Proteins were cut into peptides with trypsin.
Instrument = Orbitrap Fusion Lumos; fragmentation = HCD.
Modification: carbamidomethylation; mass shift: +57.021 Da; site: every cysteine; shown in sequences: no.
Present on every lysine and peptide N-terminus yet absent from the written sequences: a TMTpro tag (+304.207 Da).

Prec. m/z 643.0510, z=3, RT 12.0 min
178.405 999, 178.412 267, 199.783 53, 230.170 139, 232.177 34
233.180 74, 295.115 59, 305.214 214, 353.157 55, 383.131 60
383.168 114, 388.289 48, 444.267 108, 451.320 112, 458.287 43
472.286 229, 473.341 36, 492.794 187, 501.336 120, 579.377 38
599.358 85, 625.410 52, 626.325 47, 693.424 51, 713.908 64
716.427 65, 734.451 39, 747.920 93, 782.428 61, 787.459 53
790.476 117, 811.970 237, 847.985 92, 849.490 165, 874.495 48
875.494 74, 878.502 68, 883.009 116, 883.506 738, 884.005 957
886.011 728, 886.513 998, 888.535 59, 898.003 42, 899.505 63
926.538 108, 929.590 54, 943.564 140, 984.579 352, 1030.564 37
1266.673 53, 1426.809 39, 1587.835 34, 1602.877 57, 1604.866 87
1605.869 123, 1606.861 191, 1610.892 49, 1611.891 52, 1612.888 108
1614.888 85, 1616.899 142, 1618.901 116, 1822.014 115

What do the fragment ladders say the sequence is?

The precursor ion (m/z 643.0510, charge 3+) has a neutral mass of 1926.131 Da.

y series, reading in from the C-terminus, initial value water plus a proton (19.018):
y1 451.320: +432.302 = K(+304.21)
y2 579.377: +128.057 = Q
y3 693.424: +114.047 = N
y4 790.476: +97.052 = P
y6 984.579: +194.103 = possibly P + P
y ion 1426.809: +442.230 = unidentified residues
The whole peptide (MH+) lies 500.33 above the last y ion, matching maybe P + V, after taking off the terminal +304.21; order not shown

b-ion ladder, read starting at the N-terminus, from a single proton (1.007):
b2 501.336: +500.329 = maybe P + V, after taking off the terminal +304.21; order not shown
b4 716.427: +215.091 = maybe N + T, or Q + S; order not shown
b5 787.459: +71.032 = A
b6 943.564: +156.105 = R

That gives [500.329][215.091]AR[194.103]PNQK; these steps do not settle the rest.

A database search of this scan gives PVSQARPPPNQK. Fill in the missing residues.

500.329 Da is [TMTpro]-PV, whose residues add up to 500.328.
215.091 Da is SQ, whose residues add up to 215.091.
194.103 Da is PP, whose residues add up to 194.106.
The peptide's calculated mass is 1926.130 Da.

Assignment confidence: 0.99
Annotated peaks: 451.320 -> y1+, 579.377 -> y2+, 693.424 -> y3+, 790.476 -> y4+, 444.267 -> y5++, 984.579 -> y6+, 492.794 -> y6++, 1426.809 -> y10+, 713.908 -> y10++, 501.336 -> b2+, 716.427 -> b4+, 787.459 -> b5+, 943.564 -> b6+, 472.286 -> b6++, 926.538 -> b6-NH3+, 473.341 -> a2+, 305.214 -> intact tag